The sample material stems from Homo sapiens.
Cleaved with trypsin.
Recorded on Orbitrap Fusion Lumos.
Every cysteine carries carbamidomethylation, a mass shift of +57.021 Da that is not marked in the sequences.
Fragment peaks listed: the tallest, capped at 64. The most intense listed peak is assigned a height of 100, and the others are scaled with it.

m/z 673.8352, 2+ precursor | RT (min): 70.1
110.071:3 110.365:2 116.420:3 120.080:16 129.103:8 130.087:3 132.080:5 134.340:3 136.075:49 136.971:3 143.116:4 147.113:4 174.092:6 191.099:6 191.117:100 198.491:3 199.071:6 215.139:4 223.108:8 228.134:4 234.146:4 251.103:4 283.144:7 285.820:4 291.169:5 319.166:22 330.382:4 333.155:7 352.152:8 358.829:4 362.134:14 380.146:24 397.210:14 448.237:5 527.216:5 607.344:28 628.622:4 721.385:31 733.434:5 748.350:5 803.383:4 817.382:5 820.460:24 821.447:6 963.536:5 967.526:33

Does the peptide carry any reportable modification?
Yes, it bears acetylation on the N-terminus.

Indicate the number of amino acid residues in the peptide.
A total of 11 residues.

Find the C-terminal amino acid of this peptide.
Lysine, i.e. K.

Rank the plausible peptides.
{"[Acetyl]-SSYFVNPLYSK": "99%"}

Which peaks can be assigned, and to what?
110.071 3 none
110.365 2 none
116.420 3 none
120.080 16 F immonium
129.103 8 y1-H2O
130.087 3 y1-NH3
132.080 5 none
134.340 3 none
136.075 49 Y immonium
136.971 3 none
143.116 4 none
147.113 4 y1
174.092 6 none
191.099 6 none
191.117 100 none
198.491 3 none
199.071 6 b2-H2O
215.139 4 none
223.108 8 SY-CO internal
228.134 4 none
234.146 4 y2
251.103 4 SY internal
283.144 7 none
285.820 4 none
291.169 5 none
319.166 22 none
330.382 4 none
333.155 7 none
352.152 8 a3
358.829 4 none
362.134 14 b3-H2O
380.146 24 b3
397.210 14 y3
448.237 5 none
527.216 5 b4
607.344 28 y5
628.622 4 none
721.385 31 y6
733.434 5 none
748.350 5 none
803.383 4 none
817.382 5 none
820.460 24 y7
821.447 6 none
963.536 5 none
967.526 33 y8

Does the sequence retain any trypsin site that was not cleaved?
Count: 0.

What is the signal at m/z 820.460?
m/z 820.460, ion y7, the last 7 residues (VNPLYSK), charge 1+.

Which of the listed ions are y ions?
y1, y2, y3, y5, y6, y7 and y8.

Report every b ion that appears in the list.
b3 and b4.